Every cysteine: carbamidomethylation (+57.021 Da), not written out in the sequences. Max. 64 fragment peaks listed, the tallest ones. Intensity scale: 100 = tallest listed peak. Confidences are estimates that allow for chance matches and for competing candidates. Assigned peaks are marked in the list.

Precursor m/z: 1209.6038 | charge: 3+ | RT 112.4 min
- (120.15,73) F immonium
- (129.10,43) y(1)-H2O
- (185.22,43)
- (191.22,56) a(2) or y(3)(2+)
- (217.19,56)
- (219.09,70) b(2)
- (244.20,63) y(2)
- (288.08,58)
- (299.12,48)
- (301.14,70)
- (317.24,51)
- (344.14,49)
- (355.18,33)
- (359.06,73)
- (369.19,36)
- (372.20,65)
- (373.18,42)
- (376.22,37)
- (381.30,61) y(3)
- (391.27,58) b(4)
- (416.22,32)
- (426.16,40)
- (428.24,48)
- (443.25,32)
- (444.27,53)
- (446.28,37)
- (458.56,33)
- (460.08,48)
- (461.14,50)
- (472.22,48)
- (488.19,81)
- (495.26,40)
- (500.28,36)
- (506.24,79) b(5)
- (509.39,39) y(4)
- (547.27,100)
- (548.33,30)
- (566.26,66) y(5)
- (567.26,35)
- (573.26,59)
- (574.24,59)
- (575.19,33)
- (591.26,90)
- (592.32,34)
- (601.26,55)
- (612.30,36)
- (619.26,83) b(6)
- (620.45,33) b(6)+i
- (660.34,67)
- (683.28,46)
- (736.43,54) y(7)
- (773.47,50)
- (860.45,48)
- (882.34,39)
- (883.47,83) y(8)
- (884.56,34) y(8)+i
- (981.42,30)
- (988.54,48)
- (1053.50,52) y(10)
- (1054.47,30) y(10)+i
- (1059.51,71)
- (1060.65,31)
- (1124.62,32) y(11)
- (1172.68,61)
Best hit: FAGDDLPSNPVACALAIADKM(ox)DTLAGIFGIGQHPK - probable, 90%
Elemental formula: C160H252N42O50S2
Theoretical neutral mass: 3625.7909 Da
Intensity explained: 31%
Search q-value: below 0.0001
Measured neutral mass: 3625.790 Da
Order not fixed by the main ion series: F1-A2, G3-D4, P7-L24, G26-I27, G29-I30, P34-K35

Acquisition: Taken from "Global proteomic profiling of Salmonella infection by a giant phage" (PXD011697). Recorded for this sample: organism: Salmonella enterica serovar Typhimurium; material: cells; medium: M9CA medium with glucose. Protein digestion was performed with trypsin. Data acquired on Orbitrap Fusion Lumos. The fragment scans are low resolution (about ±0.5 m/z).